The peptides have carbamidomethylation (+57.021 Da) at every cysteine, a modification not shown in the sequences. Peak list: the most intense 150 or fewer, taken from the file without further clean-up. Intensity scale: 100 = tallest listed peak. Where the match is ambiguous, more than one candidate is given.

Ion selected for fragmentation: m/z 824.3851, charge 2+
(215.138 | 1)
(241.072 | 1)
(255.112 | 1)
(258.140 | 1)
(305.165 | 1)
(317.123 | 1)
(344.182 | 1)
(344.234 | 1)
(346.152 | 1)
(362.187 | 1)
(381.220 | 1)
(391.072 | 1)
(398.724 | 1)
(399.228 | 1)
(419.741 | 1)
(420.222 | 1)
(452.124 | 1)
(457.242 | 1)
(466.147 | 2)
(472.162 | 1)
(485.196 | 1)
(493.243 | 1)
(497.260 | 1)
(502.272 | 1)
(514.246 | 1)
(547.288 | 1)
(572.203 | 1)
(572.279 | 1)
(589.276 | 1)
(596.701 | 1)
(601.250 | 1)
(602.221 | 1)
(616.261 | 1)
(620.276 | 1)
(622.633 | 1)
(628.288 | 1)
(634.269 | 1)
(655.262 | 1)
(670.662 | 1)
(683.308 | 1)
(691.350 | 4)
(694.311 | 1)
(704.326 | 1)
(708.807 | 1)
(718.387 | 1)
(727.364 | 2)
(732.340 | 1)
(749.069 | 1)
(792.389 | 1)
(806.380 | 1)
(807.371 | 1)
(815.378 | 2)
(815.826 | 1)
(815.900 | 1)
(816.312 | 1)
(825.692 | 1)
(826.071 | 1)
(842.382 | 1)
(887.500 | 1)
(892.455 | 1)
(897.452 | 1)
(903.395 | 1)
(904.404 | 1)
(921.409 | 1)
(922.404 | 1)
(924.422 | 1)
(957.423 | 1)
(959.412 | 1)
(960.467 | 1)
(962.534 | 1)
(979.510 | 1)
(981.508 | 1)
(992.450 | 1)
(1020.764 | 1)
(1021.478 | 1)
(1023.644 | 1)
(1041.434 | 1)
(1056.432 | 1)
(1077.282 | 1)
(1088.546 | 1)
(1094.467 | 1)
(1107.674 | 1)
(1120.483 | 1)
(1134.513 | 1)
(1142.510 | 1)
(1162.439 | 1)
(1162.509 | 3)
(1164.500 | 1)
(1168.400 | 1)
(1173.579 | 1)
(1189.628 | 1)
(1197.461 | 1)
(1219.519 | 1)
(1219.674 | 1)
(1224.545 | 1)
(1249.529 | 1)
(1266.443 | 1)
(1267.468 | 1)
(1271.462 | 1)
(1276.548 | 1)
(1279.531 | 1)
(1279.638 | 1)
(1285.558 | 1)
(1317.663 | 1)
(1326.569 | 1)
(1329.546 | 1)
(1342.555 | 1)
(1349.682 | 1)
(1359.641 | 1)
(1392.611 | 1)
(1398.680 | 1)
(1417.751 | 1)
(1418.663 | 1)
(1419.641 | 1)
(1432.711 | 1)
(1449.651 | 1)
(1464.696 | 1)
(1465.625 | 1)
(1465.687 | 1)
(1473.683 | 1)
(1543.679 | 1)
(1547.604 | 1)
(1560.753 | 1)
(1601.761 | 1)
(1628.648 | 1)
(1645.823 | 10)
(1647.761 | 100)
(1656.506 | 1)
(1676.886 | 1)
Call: SPK(hib)DNVDDPTGNFR [40%]
Annotated peaks:
691.35: y6
806.38: y7
921.41: y8
1134.51: y10
1249.53: y11
732.34: y12++
1560.75: y13
399.23: b3
514.25: b4
628.29: b5
727.36: b6
842.38: b7
957.42: b8
1326.57: b12
305.17: y2-NH3
903.40: y8-H2O
616.26: y11-H2O++
381.22: b3-H2O
815.38: prec-H2O++
1647.76: prec

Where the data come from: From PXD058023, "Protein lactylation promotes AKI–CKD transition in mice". The analysed material came from Mus musculus. Recorded for this sample: material: kidney. Protease: trypsin. The instrument used was timsTOF Pro. Fragments with a clear isotope pattern were recalculated as singly charged ions.